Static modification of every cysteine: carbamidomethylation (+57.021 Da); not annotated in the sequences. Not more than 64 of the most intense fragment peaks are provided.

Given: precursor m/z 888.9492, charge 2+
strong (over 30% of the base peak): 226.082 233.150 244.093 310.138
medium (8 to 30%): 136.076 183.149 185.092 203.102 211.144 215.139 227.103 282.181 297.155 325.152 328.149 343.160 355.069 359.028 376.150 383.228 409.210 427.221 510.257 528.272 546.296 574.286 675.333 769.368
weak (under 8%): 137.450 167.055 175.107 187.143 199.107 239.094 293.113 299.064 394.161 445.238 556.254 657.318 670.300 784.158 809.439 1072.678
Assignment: ENVPETVTPLAYETTI (90%)
Formula: C79H125N17O29 | Theoretical neutral mass: 1775.8829 Da | Share of listed intensity explained: 56% | Bond coverage: 5 of 15 | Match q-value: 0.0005 | Protein match: 60S ribosomal protein L21-A (BJF96_g8705, A0A2J8DQX4) | Protein's organism: Verticillium dahliae
Fragment matches: 136.076 imm. Y | 215.139 y(2)-18 | 226.082 b(2)-18 | 233.150 y(2) | 244.093 b(2) | 282.181 int. PLA | 310.138 int. PET-18 | 325.152 b(3)-18 | 328.149 int. PET | 343.160 b(3) | 376.150 int. YET-18 | 383.228 int. TPLA | 394.161 int. YET | 574.286 int. PLAYE | 670.300 b(6) | 675.333 int. PLAYET | 769.368 b(7)

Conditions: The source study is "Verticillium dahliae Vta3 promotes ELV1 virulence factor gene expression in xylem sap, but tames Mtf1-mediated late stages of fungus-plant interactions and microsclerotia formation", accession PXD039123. This sample is of Verticillium dahliae JR2 origin. Recorded for this sample: strain: JR2; material: mycelium; medium: potato dextrose medium; time: 5 days growth; extract: GFP-Trap pull-down eluate. Protease used: trypsin. Spectra from Q Exactive HF. These are deconvoluted peaks, so an ion of higher charge, the precursor included, can appear at its 1+ m/z.